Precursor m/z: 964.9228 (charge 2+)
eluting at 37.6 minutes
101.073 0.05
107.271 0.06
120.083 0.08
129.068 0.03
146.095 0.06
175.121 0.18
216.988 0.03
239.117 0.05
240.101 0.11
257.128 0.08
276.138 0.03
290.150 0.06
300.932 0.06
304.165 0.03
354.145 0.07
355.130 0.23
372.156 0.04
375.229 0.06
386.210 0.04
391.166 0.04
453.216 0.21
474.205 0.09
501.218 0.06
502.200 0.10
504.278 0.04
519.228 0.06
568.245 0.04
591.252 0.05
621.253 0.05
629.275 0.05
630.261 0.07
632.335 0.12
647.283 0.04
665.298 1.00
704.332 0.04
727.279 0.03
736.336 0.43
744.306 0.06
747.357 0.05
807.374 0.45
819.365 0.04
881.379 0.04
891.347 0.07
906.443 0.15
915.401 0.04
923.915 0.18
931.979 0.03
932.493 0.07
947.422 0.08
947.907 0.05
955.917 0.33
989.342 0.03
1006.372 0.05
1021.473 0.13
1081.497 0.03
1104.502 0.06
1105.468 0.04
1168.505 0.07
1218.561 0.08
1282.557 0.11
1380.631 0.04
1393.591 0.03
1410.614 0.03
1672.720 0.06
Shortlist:
  QQDFQNM[Oxidation]DVAAPDYDR - near certain
Precursor error: +15.7 ppm | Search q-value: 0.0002 | Protein: Putative tRNA (cytidine(34)-2'-O)-methyltransferase (trmL, A0A1D2K9R3) | Location: 150-165 | Protein's organism: Brochothrix thermosphacta | Measured neutral mass: 1927.831 Da
Peak annotations: {"175.121": "y1", "290.150": "y2", "453.216": "y3", "568.245": "y4", "665.298": "y5", "736.336": "y6", "807.374": "y7", "906.443": "y8", "1021.473": "y9", "1168.505": "y10", "1282.557": "y11", "1410.614": "y12", "1672.720": "y14", "257.128": "b2", "372.156": "b3", "519.228": "b4", "647.283": "b5", "1218.561": "y11-CH4SO", "1393.591": "y12-NH3", "239.117": "b2-H2O", "240.101": "b2-NH3", "354.145": "b3-H2O", "355.130": "b3-NH3", "501.218": "b4-H2O", "502.200": "b4-NH3", "629.275": "b5-H2O", "630.261": "b5-NH3", "744.306": "b6-NH3", "891.347": "b7-NH3", "1006.372": "b8-NH3", "101.073": "a1", "955.917": "parent-H2O^2", "276.138": "int. FQ", "391.166": "int. QDF", "120.083": "immonium F"}

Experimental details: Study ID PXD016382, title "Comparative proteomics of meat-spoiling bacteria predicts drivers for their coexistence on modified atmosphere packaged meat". Sample details: material: bacterial cells; medium: meat simulation medium; time: exponential growth phase. Digestion enzyme: trypsin. Instrument: Q Exactive HF-X (fragmentation by HCD).